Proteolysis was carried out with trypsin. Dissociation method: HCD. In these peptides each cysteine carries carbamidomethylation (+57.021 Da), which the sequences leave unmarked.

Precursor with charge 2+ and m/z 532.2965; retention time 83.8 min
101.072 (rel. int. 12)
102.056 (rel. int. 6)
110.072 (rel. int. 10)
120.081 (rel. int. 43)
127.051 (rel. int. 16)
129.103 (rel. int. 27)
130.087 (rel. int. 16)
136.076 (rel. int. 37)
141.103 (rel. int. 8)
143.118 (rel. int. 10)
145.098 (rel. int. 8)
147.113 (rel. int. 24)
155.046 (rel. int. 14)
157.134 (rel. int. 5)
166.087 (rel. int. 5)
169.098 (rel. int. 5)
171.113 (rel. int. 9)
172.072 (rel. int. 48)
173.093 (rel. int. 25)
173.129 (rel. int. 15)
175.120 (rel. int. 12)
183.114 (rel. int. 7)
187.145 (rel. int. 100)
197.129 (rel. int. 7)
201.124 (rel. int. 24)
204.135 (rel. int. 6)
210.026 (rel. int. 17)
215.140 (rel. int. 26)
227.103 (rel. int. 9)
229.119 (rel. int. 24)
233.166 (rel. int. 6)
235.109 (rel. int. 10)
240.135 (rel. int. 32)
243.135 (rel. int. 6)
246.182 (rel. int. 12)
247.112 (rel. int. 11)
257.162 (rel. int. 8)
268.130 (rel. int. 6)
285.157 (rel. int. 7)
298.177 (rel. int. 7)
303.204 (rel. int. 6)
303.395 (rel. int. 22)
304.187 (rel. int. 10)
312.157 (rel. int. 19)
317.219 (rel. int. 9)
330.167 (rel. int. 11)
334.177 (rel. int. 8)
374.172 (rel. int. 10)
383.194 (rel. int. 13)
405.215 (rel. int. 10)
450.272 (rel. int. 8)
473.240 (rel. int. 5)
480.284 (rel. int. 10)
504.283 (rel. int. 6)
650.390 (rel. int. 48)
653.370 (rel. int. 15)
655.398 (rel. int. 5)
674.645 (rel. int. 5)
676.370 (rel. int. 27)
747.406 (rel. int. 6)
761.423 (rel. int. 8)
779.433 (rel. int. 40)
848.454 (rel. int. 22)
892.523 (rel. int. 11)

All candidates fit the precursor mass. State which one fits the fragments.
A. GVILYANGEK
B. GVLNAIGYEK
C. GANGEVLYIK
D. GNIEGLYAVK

Answer: D
The matched b and y ions number 1 for A, 1 for B, 1 for C and 9 for D.

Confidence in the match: 99%
Annotation: 102.056 imm(E); 129.103 y1-18; 130.087 y1-17; 136.076 imm(Y); 147.113 y1; 155.046 b2-17; 172.072 b2; 246.182 y2; 257.162 a3; 268.130 b3-17; 285.157 b3; 317.219 y3; 334.177 internal GLY; 405.215 internal GLYA; 480.284 y4; 650.390 y6; 761.423 y7-18; 779.433 y7; 892.523 y8